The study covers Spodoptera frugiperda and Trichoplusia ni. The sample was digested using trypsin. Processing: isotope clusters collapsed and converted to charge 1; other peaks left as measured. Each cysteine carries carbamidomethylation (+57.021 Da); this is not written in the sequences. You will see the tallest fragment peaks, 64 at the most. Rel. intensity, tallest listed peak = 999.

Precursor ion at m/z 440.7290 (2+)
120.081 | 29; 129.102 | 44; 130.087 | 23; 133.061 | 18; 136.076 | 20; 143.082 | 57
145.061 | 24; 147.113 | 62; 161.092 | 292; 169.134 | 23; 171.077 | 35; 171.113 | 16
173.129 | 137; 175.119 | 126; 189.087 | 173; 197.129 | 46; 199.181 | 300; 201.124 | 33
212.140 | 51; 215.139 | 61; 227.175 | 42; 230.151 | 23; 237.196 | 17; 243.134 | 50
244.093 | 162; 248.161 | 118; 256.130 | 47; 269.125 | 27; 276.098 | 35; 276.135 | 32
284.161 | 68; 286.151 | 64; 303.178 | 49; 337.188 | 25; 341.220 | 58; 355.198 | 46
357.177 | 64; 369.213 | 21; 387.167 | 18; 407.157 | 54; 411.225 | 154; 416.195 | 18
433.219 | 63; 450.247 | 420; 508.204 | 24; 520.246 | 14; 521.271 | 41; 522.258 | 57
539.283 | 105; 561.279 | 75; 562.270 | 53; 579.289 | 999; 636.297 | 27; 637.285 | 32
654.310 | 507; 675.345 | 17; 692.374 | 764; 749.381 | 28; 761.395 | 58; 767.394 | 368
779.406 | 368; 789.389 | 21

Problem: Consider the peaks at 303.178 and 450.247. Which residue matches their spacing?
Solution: The two peaks differ by 147.069; this matches phenylalanine (F), residue mass 147.068.

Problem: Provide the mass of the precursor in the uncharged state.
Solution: The value is 879.443 Da, the product of (m/z − 1.00728) and 2.

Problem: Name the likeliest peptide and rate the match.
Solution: {"TSIEFQR": "99%"}

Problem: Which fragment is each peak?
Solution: y4 579.289 | y5 692.374 | y3 450.247 | y6 779.406 | a2 161.092 | b2 189.087 | int(SI-CO) 173.129 | y1 175.119 | y4-H2O 561.279 | b3-H2O 284.161 | y2-NH3 286.151 | y3-NH3 433.219 | int(IE-CO) 215.139 | y6-H2O 761.395 | int(IE) 243.134 | y2 303.178 | b2-H2O 171.077 | int(SI) 201.124 | int(FQ) 276.135 | imm F 120.081 | y5-NH3 675.345

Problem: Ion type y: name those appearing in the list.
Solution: y1, y2, y3, y4, y5 and y6.